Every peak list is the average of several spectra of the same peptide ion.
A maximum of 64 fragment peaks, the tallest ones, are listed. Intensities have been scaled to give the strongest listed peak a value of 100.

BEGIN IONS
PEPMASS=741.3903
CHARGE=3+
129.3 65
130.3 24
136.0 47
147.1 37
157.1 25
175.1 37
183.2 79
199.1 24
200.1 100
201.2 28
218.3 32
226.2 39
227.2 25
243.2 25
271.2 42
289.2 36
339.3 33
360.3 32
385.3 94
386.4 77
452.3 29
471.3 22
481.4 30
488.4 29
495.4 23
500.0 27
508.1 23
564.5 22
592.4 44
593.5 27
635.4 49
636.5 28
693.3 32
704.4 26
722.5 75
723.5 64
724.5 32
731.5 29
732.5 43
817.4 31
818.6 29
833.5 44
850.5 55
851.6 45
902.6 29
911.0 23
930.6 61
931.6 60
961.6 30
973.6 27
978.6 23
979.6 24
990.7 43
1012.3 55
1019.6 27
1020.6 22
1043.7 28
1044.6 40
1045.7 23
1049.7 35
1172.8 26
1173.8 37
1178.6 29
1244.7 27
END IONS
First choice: AQAIAHPQ(deam)IIEAQQSFQAAAK
Estimated probability: 0.95
Lower-ranked matches: none
PTMs: deamidation on Q8
Molecular formula: C98H156N28O31
Theoretical neutral mass: 2221.1491 Da
Matched intensity: 39%
Order not shown by the fragments: A1-Q2, I4-H6, P7-I10
Fragment assignments: 147.1 [y1] | 218.3 [y2] | 289.2 [y3] | 360.3 [y4] | 488.4 [y5] | 635.4 [y6] | 722.5 [y7] | 850.5 [y8] | 978.6 [y9] | 1049.7 [y10] | 1178.6 [y11] | 1012.3 [y19(2+)] | 200.1 [b2] | 271.2 [b3] | 592.4 [b6] | 1044.6 [b10] | 1173.8 [b11] | 1244.7 [b12] | 471.3 [y5-17] | 704.4 [y7-18] | 183.2 [b2-17] | 243.2 [a3] | 1045.7 [b10+i]

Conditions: Origin (species): Zea mays. Tandem mass spectra were obtained by HCD. Fragments were measured at unit resolution, so match them within 0.5 m/z.